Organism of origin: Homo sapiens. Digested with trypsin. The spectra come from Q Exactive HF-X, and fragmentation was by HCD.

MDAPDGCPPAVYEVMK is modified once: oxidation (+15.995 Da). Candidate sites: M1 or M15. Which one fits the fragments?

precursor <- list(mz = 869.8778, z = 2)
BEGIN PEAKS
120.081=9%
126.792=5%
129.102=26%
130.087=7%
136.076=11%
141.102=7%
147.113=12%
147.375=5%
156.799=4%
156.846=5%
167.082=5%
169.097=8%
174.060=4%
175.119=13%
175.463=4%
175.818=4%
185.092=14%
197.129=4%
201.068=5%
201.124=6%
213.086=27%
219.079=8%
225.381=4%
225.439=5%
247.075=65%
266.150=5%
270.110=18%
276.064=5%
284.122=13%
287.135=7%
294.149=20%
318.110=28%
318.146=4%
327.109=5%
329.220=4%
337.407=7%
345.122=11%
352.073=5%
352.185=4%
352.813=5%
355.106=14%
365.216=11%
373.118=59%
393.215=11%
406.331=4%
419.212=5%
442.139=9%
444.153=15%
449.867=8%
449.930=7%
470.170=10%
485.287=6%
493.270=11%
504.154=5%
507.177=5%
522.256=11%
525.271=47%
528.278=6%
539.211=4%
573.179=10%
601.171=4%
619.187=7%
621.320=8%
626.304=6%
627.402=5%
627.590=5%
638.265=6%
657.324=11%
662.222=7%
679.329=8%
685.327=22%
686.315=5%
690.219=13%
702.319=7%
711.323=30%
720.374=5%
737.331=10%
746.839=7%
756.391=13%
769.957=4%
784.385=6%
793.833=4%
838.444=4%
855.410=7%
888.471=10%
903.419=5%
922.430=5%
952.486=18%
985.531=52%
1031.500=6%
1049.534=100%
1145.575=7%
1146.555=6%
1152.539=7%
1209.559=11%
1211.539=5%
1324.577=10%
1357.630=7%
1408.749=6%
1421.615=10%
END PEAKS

The position is M15, as in MDAPDGCPPAVYEVM[Oxidation]K. What is seen for b2 at 247.075, y9^2 at 525.271 and y9 at 1049.534 fits M15 and does not fit M1.

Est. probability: 0.99
Fragment assignments:
y1-18: 129.102
y1-17: 130.087
imm. Y: 136.076
y1: 147.113
a2: 219.079
b2: 247.075
PPA internal: 266.150
PDG internal: 270.110
DGC internal: 276.064
DAP internal: 284.122
y2: 294.149
b3: 318.110
y3-64: 329.220
PPAV internal: 365.216
PDGC internal: 373.118
y3: 393.215
PDGCP internal: 470.170
y9-64^2: 493.270
y4: 522.256
y9^2: 525.271
PPAVY internal: 528.278
YEVM[Oxidation] internal: 539.211
y5-64: 621.320
PPAVYE internal: 657.324
a7: 662.222
y5: 685.327
b7: 690.219
y13-18^2: 702.319
y13^2: 711.323
y14^2: 746.839
y6: 784.385
y8: 952.486
y9-64: 985.531
y9: 1049.534
y10: 1152.539
y11: 1209.559
y12: 1324.577